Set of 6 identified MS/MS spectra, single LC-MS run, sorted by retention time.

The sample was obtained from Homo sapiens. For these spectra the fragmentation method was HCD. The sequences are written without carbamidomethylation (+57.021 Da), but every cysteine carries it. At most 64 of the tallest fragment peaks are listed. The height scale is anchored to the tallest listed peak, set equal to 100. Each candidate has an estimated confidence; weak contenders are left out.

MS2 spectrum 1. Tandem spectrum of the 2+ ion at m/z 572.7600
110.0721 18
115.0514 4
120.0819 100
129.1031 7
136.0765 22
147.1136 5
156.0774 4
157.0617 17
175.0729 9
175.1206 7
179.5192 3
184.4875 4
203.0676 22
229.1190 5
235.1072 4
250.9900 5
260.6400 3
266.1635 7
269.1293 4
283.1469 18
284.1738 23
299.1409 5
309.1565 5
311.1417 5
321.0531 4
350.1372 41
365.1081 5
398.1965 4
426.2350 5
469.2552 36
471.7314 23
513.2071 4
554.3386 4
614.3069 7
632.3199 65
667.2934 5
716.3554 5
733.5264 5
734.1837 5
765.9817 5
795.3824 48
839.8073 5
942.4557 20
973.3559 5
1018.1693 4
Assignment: SDFYYGQHK
Posterior probability: 99%
Explained peaks: 147.1136 is y1 | 284.1738 is y2 | 469.2552 is y4 | 632.3199 is y5 | 795.3824 is y6 | 398.1965 is y6²⁺ | 942.4557 is y7 | 471.7314 is y7²⁺ | 203.0676 is b2 | 350.1372 is b3 | 513.2071 is b4 | 129.1031 is y1-H2O | 266.1635 is y2-H2O | 175.0729 is a2 | 283.1469 is int FY-CO | 311.1417 is int FY | 110.0721 is imm(H) | 120.0819 is imm(F) | 136.0765 is imm(Y)

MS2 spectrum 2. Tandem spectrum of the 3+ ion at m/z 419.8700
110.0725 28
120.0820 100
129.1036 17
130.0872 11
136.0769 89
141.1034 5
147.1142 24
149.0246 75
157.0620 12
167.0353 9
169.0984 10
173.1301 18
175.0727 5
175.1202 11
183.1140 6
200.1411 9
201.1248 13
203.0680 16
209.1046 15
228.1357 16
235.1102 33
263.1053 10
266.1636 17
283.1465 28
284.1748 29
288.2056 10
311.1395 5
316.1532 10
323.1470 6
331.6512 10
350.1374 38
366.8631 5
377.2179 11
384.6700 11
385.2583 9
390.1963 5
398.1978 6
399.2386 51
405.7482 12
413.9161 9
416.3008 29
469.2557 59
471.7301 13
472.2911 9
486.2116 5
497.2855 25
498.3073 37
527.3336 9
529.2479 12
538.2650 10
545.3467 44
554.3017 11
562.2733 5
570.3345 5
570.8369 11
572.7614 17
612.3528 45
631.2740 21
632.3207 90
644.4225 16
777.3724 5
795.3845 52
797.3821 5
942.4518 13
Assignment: LSDFYYGQHK
Posterior probability: 99%
Explained peaks: 147.1142 is y1 | 284.1748 is y2 | 469.2557 is y4 | 632.3207 is y5 | 795.3845 is y6 | 398.1978 is y6²⁺ | 942.4518 is y7 | 471.7301 is y7²⁺ | 529.2479 is y8²⁺ | 572.7614 is y9²⁺ | 201.1248 is b2 | 316.1532 is b3 | 129.1036 is y1-H2O | 130.0872 is y1-NH3 | 266.1636 is y2-H2O | 183.1140 is b2-H2O | 173.1301 is a2 | 175.0727 is int SD-CO | 203.0680 is int SD | 235.1102 is int DF-CO | 263.1053 is int DF | 283.1465 is int FY-CO | 311.1395 is int FY | 323.1470 is int GQH | 350.1374 is int SDF | 486.2116 is int YGQH | 110.0725 is imm(H) | 120.0820 is imm(F) | 136.0769 is imm(Y)

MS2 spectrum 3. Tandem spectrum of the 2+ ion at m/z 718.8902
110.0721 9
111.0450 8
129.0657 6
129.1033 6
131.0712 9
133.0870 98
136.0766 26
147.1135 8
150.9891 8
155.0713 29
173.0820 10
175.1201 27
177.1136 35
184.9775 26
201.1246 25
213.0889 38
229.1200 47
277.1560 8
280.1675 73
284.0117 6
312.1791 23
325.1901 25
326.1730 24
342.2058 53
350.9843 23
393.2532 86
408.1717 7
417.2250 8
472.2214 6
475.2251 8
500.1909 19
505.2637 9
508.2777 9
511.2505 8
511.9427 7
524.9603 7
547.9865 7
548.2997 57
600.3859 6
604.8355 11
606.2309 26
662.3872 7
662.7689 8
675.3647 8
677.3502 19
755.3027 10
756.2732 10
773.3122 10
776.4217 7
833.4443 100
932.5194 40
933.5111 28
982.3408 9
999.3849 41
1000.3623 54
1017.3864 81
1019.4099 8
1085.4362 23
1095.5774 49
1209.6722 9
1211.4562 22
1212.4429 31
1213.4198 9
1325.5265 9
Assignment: DLIYVGVEHVHR
Posterior probability: 99%
Explained peaks: 175.1201 is y1 | 312.1791 is y2 | 677.3502 is y5 | 776.4217 is y6 | 833.4443 is y7 | 417.2250 is y7²⁺ | 932.5194 is y8 | 1095.5774 is y9 | 604.8355 is y10²⁺ | 229.1200 is b2 | 342.2058 is b3 | 505.2637 is b4 | 201.1246 is a2 | 110.0721 is imm(H) | 136.0766 is imm(Y)

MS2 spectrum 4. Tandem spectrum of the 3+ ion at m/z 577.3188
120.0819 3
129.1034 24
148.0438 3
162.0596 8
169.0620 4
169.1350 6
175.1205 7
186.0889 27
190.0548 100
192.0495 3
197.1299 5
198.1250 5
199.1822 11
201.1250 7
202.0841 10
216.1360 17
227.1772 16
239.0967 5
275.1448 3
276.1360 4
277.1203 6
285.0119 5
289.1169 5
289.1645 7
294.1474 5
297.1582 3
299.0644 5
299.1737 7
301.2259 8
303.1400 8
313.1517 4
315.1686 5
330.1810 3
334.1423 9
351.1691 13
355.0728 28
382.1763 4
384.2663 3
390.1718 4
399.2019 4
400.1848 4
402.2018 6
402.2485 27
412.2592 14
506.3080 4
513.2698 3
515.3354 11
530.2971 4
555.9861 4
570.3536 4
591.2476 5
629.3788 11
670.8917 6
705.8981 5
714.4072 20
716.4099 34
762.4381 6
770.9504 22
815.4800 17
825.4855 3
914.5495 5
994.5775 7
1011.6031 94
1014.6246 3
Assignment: [+42.0106]-M[+15.9949]ISNSKPVVSNILNR
Posterior probability: 99%
Explained peaks: 175.1205 is y1 | 289.1645 is y2 | 402.2485 is y3 | 515.3354 is y4 | 629.3788 is y5 | 716.4099 is y6 | 815.4800 is y7 | 914.5495 is y8 | 1011.6031 is y9 | 506.3080 is y9²⁺ | 570.3536 is y10²⁺ | 670.8917 is y12²⁺ | 714.4072 is y13²⁺ | 770.9504 is y14²⁺ | 190.0548 is b1 | 303.1400 is b2 | 390.1718 is b3 | 591.2476 is b5 | 994.5775 is y9-NH3 | 705.8981 is y13-NH3²⁺ | 762.4381 is y14-NH3²⁺ | 351.1691 is b6-H2O²⁺ | 162.0596 is a1 | 275.1448 is a2 | 555.9861 is prec-CH4SO³⁺ | 169.1350 is int PV-CO | 197.1299 is int PV | 198.1250 is int SK-H2O | 199.1822 is int IL-CO | 201.1250 is int IS | 202.0841 is int SN | 216.1360 is int SK | 227.1772 is int IL | 289.1169 is int SNS | 297.1582 is int ISN-H2O | 315.1686 is int ISN | 330.1810 is int NSK | 402.2018 is int ISNS | 412.2592 is int SKPV

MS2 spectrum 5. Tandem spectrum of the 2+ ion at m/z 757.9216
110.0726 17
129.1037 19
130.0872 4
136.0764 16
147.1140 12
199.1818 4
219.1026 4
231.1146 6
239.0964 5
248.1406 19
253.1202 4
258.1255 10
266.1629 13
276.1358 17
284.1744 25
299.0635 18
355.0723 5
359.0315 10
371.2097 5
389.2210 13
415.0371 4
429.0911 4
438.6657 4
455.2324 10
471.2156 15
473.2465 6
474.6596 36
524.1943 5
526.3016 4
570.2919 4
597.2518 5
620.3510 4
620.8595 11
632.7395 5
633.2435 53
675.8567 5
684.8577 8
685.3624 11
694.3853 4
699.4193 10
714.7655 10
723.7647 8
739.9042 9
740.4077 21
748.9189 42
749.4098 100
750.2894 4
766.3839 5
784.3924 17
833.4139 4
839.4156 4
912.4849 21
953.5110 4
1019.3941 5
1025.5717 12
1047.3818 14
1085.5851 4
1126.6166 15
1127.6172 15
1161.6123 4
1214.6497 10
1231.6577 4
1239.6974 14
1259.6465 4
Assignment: QFLTLKEEIEHK
Posterior probability: 99%
Explained peaks: 147.1140 is y1 | 284.1744 is y2 | 526.3016 is y4 | 784.3924 is y6 | 912.4849 is y7 | 1025.5717 is y8 | 1126.6166 is y9 | 1239.6974 is y10 | 620.3510 is y10²⁺ | 276.1358 is b2 | 389.2210 is b3 | 1231.6577 is b10 | 684.8577 is b11²⁺ | 129.1037 is y1-H2O | 130.0872 is y1-NH3 | 266.1629 is y2-H2O | 766.3839 is y6-H2O | 258.1255 is b2-H2O | 371.2097 is b3-H2O | 473.2465 is b4-NH3 | 1085.5851 is b9-NH3 | 1214.6497 is b10-NH3 | 675.8567 is b11-H2O²⁺ | 248.1406 is a2 | 748.9189 is prec-H2O²⁺ | 749.4098 is prec-NH3²⁺ | 110.0726 is imm(H) | 685.3624 is b11²⁺ isotope | 1127.6172 is y9 isotope

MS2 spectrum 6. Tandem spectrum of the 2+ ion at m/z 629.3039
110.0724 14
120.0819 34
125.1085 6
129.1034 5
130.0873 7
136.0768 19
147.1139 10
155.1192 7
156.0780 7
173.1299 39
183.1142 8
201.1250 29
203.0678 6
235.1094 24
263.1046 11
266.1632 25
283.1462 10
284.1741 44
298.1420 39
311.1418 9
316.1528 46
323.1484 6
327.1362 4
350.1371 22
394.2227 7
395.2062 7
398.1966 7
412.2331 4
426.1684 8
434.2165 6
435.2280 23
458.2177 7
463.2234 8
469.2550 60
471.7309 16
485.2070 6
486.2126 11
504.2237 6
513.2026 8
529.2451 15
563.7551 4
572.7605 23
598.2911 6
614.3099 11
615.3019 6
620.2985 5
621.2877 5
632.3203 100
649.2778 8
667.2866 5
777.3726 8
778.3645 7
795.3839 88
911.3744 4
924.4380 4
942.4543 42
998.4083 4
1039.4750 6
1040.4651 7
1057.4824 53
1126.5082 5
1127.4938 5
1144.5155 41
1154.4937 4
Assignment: LSDFYYGQHK
Posterior probability: 99%
Explained peaks: 147.1139 is y1 | 284.1741 is y2 | 412.2331 is y3 | 469.2550 is y4 | 632.3203 is y5 | 795.3839 is y6 | 398.1966 is y6²⁺ | 942.4543 is y7 | 471.7309 is y7²⁺ | 1057.4824 is y8 | 529.2451 is y8²⁺ | 1144.5155 is y9 | 572.7605 is y9²⁺ | 201.1250 is b2 | 316.1528 is b3 | 463.2234 is b4 | 129.1034 is y1-H2O | 130.0873 is y1-NH3 | 266.1632 is y2-H2O | 394.2227 is y3-H2O | 395.2062 is y3-NH3 | 778.3645 is y6-NH3 | 1039.4750 is y8-H2O | 1040.4651 is y8-NH3 | 1126.5082 is y9-H2O | 1127.4938 is y9-NH3 | 563.7551 is y9-H2O²⁺ | 183.1142 is b2-H2O | 298.1420 is b3-H2O | 173.1299 is a2 | 435.2280 is a4 | 620.2985 is prec-H2O²⁺ | 203.0678 is int SD | 235.1094 is int DF-CO | 263.1046 is int DF | 283.1462 is int FY-CO | 311.1418 is int FY | 323.1484 is int GQH | 327.1362 is int YY | 350.1371 is int SDF | 426.1684 is int DFY | 486.2126 is int YGQH | 513.2026 is int SDFY | 110.0724 is imm(H) | 120.0819 is imm(F) | 136.0768 is imm(Y)